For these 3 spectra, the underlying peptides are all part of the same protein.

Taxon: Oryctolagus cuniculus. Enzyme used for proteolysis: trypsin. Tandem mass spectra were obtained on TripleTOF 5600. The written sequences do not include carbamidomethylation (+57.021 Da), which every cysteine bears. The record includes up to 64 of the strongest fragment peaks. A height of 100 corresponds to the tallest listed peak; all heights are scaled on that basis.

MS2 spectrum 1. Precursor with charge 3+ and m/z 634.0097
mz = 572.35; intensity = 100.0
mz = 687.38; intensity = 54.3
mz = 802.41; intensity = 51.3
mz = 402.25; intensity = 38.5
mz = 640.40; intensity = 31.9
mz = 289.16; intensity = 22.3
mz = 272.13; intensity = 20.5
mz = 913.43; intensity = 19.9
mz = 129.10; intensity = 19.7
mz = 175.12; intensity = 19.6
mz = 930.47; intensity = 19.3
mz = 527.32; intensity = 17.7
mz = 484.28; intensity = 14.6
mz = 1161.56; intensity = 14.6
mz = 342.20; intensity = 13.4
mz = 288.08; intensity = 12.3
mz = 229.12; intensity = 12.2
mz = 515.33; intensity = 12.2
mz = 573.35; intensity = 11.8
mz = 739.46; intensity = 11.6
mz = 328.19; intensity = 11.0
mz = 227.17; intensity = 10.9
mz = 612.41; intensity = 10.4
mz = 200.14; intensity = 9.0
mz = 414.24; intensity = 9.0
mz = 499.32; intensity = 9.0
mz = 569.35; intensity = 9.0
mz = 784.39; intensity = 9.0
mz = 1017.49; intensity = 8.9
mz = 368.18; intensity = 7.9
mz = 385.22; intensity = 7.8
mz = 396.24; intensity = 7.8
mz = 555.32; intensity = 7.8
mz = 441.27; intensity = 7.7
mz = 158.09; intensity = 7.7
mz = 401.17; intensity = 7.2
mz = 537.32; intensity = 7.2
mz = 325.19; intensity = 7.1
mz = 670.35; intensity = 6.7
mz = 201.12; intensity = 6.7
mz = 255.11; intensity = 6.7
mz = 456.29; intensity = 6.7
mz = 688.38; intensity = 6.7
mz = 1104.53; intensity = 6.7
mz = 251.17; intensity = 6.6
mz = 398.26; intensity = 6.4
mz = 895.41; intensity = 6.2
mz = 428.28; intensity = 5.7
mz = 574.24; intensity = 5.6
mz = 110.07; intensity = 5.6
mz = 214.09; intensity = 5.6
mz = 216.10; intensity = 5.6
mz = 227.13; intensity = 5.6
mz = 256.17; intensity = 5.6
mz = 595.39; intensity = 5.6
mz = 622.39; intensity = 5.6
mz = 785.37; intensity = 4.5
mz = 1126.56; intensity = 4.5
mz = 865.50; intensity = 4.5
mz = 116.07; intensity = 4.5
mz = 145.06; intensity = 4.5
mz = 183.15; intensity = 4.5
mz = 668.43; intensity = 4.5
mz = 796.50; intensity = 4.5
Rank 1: AKVDLLVGSSQDDGLINR
Conf.: very strong, 98%
Annotation: 175.12 is y1; 289.16 is y2; 402.25 is y3; 515.33 is y4; 572.35 is y5; 687.38 is y6; 802.41 is y7; 930.47 is y8; 1017.49 is y9; 1104.53 is y10; 1161.56 is y11; 200.14 is b2; 414.24 is b4; 527.32 is b5; 640.40 is b6; 739.46 is b7; 796.50 is b8; 158.09 is y1-NH3; 272.13 is y2-NH3; 385.22 is y3-NH3; 555.32 is y5-NH3; 670.35 is y6-NH3; 784.39 is y7-H2O; 785.37 is y7-NH3; 913.43 is y8-NH3; 622.39 is b6-H2O; 865.50 is b9-H2O; 612.41 is a6; 216.10 is SQ internal; 227.17 is LL internal; 288.08 is DDG internal; 328.19 is VDL internal; 342.20 is DLL internal; 401.17 is DDGL internal

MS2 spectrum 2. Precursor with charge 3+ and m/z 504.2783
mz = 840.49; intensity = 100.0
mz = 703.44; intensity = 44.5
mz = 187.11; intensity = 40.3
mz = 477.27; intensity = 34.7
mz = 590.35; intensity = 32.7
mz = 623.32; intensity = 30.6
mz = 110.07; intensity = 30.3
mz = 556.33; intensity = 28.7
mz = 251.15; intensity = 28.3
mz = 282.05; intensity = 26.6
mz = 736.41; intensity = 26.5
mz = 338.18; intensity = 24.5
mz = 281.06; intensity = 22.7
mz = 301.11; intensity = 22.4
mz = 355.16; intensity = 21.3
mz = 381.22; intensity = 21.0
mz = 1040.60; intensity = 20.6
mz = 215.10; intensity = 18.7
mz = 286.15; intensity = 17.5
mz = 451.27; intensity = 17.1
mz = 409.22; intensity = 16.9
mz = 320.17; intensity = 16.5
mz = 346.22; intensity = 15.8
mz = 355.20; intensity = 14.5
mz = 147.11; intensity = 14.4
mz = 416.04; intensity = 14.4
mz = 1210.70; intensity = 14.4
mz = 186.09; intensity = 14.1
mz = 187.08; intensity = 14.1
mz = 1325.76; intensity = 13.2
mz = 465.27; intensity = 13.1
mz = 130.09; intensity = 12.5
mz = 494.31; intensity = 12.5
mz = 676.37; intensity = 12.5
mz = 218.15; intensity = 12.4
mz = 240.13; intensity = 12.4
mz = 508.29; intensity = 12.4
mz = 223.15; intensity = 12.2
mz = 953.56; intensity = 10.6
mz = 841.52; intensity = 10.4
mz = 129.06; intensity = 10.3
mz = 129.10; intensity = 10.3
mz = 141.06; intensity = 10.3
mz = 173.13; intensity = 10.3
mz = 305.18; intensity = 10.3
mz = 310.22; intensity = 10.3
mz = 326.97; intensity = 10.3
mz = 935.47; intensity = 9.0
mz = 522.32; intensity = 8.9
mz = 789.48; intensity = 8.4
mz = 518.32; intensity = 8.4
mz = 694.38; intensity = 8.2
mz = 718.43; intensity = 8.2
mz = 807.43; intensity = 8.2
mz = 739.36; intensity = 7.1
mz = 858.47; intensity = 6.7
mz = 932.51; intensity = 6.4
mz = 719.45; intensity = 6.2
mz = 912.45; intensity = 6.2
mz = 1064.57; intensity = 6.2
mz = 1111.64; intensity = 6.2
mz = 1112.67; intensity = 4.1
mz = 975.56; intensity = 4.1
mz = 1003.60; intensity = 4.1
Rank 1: GGADVASIHLLTASAK
Conf.: very strong, 99%
Annotation: 147.11 is y1; 218.15 is y2; 305.18 is y3; 477.27 is y5; 590.35 is y6; 703.44 is y7; 840.49 is y8; 1040.60 is y10; 1111.64 is y11; 556.33 is y11^2; 1210.70 is y12; 1325.76 is y13; 186.09 is b3; 301.11 is b4; 130.09 is y1-NH3; 320.17 is SIH-H2O internal; 338.18 is SIH internal; 451.27 is SIHL internal; 110.07 is imm H

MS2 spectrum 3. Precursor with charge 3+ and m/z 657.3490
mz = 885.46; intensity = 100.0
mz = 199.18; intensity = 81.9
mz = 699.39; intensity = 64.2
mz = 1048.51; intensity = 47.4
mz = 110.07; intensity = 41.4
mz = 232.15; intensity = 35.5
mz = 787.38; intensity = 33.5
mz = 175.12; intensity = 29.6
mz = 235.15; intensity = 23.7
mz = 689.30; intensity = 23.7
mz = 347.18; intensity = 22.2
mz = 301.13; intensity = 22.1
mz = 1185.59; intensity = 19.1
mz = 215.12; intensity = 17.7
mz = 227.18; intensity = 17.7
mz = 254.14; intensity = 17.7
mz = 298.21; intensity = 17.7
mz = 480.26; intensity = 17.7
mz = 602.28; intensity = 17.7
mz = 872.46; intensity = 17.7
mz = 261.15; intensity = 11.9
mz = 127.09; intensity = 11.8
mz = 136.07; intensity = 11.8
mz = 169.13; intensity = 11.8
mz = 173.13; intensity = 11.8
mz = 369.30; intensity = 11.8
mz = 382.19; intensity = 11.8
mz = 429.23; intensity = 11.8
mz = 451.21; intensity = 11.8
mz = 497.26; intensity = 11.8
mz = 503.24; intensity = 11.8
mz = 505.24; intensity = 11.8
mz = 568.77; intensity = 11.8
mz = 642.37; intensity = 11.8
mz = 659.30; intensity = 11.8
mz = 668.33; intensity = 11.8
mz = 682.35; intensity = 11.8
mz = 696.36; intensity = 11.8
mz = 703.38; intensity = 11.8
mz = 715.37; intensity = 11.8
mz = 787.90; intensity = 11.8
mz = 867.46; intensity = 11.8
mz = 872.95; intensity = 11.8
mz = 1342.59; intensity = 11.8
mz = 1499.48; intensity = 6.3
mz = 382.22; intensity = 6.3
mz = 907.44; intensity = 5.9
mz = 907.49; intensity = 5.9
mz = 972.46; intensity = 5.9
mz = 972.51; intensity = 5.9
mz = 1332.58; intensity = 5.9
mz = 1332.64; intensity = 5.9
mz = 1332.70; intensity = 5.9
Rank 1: LLAVSGPFHYWGPVVDGR
Conf.: very strong, 99%
Annotation: 642.37 is y6; 699.39 is y7; 885.46 is y8; 1048.51 is y9; 1185.59 is y10; 1332.64 is y11; 715.37 is y12^2; 787.38 is y14^2; 227.18 is b2; 298.21 is b3; 215.12 is y2-NH3; 682.35 is y7-NH3; 867.46 is y8-H2O; 199.18 is a2; 382.19 is PFH internal; 110.07 is imm H

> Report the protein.
Carboxylesterase type B domain-containing protein (G1SIU8).

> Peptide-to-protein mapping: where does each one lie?
GGADVASIHLLTASAK (519-534), LLAVSGPFHYWGPVVDGR (601-618), AKVDLLVGSSQDDGLINR (634-651).

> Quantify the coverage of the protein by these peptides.
52 of the 898 residues, or 6%.